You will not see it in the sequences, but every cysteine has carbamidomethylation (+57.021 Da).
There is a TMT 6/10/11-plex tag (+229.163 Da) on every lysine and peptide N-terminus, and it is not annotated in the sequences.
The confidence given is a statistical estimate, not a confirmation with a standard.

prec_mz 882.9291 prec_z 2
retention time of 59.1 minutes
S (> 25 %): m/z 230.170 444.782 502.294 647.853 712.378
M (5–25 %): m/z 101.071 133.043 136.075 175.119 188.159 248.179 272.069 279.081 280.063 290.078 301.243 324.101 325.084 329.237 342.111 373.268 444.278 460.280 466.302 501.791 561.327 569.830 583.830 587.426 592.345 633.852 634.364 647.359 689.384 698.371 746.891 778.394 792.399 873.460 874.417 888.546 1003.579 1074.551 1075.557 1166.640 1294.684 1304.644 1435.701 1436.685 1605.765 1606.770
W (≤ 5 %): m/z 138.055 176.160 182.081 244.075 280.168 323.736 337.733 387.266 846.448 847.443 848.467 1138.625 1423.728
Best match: KSVDDYQECY, probability 0.99
Mods: only the fixed ones; Monoisotopic mass: 1763.8442 Da; Matched intensity: 50%; Bonds covered: 7 of 9; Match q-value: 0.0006; From protein: Serotransferrin (TF, Q29443); Location: 256-265; Taxon: Bos taurus; Precursor neutral mass: 1763.844 Da; Peptide ends: one end was not made by the enzyme
Identified fragments:
mz,ion
182.08,y_1
342.11,y_2
587.43,b_1
888.55,b_4
1003.58,b_5
502.29,b_5^2
1166.64,b_6
583.83,b_6^2
1294.68,b_7
647.85,b_7^2
1423.73,b_8
712.38,b_8^2
792.40,b_9^2
324.10,y_2-H2O
874.42,precursor-NH3^2
101.07,Imm-Q
133.04,Imm-C(cam)
136.08,Imm-Y
230.17,whole tag

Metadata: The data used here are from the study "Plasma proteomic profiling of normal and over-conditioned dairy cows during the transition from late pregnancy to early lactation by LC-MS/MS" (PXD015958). The sample originates from Bos taurus. The study asks how the plasma proteome of dairy cows changes during the transition from late pregnancy to early lactation, and whether it differs between over-conditioned (high body condition score) and normal cows. Plasma from 5 cows per group at days -49, +7 and +21 relative to calving was measured by TMT 10plex quantitative proteomics, with a pooled internal standard in each plex. Experimental condition: strain: Holstein; material: blood plasma. Digestion protease: trypsin. MS instrument: Q Exactive Plus.